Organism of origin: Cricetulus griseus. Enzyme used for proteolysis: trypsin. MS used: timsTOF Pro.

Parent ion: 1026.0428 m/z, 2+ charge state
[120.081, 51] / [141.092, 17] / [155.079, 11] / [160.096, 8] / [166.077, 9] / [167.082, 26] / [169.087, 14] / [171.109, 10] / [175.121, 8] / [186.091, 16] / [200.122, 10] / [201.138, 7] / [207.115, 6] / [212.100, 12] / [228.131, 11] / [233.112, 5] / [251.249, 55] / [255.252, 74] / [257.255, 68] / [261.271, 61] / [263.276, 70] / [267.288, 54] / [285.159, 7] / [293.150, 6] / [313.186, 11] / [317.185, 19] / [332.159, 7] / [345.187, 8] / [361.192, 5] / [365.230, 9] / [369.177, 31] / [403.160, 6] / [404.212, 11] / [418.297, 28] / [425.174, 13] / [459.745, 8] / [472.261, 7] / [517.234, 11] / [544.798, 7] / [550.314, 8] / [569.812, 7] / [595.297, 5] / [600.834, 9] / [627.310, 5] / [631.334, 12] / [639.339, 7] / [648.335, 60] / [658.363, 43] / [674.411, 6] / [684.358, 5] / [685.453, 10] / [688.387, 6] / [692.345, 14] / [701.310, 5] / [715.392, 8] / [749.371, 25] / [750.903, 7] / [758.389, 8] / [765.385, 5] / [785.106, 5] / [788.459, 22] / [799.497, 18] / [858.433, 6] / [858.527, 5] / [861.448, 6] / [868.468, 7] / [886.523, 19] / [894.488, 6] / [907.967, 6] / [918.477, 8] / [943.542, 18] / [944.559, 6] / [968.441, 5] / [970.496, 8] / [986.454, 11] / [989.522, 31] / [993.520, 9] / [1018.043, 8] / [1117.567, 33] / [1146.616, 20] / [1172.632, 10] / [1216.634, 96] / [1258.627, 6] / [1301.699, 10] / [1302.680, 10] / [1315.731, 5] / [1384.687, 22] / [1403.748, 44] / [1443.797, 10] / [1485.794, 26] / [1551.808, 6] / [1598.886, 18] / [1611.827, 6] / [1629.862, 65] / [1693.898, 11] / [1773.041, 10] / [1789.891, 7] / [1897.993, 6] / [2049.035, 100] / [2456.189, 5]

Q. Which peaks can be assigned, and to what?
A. 317.185 = y3 | 648.335 = y6 | 749.371 = y7 | 418.297 = b1 | 685.453 = b4 | 799.497 = b5 | 886.523 = b6 | 943.542 = b7 | 1302.680 = b10 | 1403.748 = b11 | 228.131 = y2-H2O | 858.527 = a6 | 120.081 = F immonium

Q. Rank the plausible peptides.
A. (+304.21)-LPGINSGPDFTPSFANL
Confidence: 98%

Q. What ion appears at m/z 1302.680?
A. The identity of the m/z 1302.680 peak is b10: the first 10 residues (LPGINSGPDF), charge 1+.